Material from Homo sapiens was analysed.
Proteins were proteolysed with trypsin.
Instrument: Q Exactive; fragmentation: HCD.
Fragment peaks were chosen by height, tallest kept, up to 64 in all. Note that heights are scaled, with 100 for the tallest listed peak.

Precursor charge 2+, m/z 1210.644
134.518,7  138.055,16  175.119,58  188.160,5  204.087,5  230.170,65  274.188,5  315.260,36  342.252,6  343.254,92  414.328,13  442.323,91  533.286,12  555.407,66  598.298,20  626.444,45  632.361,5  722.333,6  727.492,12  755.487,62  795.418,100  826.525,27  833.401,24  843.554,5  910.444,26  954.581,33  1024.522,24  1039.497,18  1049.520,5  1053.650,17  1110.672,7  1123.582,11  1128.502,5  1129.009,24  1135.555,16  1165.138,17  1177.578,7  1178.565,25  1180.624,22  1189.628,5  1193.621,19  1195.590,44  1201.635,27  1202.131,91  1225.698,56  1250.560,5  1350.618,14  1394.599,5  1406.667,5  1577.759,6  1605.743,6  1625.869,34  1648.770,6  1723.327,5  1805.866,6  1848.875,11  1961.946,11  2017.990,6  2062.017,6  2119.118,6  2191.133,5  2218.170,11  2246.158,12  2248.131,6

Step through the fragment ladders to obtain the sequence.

The precursor at m/z 1210.644, charge 2+, has a neutral mass of 2419.273 Da.

Start at 19.018 (water plus a proton) and follow the y series from the C-terminus:
y1 175.119: +156.101 = R
y2 274.188: +99.069 = V
y4 533.286: +259.098 = perhaps C(+57.02) + V, or M + Q (order unknown)
y5 632.361: +99.075 = V
y6 795.418: +163.057 = Y
y7 910.444: +115.026 = D
y9 1195.590: +285.146 = perhaps E + R, or V + W (order unknown)
From the last y ion to the whole peptide (MH+): 1224.69 = an open gap

We read the b series from the N-terminus, starting from a proton (1.007):
b1 343.254: +342.247 = L/I with the terminal +229.16
b2 442.323: +99.069 = V
b3 555.407: +113.084 = L/I
b4 626.444: +71.037 = A
b5 755.487: +129.043 = E
b6 826.525: +71.038 = A
b7 954.581: +128.056 = Q
b8 1053.650: +99.069 = V
b9 1110.672: +57.022 = G
b10 1225.698: +115.026 = D
b(n) 1625.869: +400.171 = an open gap
b(n) 2246.158: +620.289 = an open gap
Subtracting water and the last b ion from MH+: 156.11 = R

Reading, N- to C-terminus: [TMT6plex]-LVLAEAQVGD{285.146}DYV{259.098}VR (unresolved stretches are given as masses). Any L could be I.

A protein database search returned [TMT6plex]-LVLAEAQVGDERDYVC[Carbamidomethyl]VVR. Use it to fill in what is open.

285.146: ER, 285.144 by calculation
259.098: C[Carbamidomethyl]V, 259.099 by calculation
Total: 2419.273 Da calculated, 2419.273 Da from the precursor.

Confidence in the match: high
Matched peaks: 175.12 y1, 230.17 tag ion, 274.19 y2, 315.26 a1, 343.25 b1, 414.33 a2, 442.32 b2, 533.29 y4, 555.41 b3, 598.30 y9 2+, 626.44 b4, 632.36 y5, 727.49 a5, 755.49 b5, 795.42 y6, 826.53 b6, 833.40 y14 2+, 910.44 y7, 954.58 b7, 1024.52 b16 2+, 1049.52 y8-NH3, 1053.65 b8, 1110.67 b9, 1123.58 b18 2+, 1177.58 y9-H2O, 1178.57 y9-NH3, 1195.59 y9, 1201.64 prec-H2O 2+, 1202.13 prec-NH3 2+, 1225.70 b10, 1350.62 y11-NH3, 1625.87 b13, 1648.77 y14-NH3, 1961.95 y17-NH3, 2218.17 a18, 2246.16 b18